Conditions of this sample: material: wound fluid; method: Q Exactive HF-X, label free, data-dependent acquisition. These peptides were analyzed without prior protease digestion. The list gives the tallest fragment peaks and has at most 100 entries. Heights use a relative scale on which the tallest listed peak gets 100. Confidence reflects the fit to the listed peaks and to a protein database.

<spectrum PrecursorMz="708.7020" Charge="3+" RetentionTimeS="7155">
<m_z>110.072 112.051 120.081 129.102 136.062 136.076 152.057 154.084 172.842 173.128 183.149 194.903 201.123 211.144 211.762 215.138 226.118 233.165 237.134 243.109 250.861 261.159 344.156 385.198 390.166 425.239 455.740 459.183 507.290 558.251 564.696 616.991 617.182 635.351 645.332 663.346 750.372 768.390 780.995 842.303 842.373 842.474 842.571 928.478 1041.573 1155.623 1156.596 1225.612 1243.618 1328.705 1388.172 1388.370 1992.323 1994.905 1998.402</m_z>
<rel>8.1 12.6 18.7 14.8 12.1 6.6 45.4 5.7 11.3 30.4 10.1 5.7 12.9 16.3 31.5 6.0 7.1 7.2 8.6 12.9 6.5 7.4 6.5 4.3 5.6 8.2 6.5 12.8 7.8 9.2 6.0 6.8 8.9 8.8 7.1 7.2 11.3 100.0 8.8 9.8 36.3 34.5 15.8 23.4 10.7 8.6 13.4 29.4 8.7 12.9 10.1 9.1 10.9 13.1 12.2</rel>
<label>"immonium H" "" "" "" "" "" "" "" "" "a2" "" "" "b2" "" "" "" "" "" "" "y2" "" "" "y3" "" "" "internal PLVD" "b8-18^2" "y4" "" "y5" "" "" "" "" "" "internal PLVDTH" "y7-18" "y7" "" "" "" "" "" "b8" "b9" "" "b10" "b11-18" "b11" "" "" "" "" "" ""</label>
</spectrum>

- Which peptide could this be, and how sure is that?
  {"SLNLRETNLDSLPLVDTHS": 0.99}

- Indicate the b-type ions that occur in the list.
  b2, b8, b9, b10 and b11.

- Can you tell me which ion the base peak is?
  The ion observed at m/z 768.390 is y7. It represents the last 7 residues (PLVDTHS), charge 1+.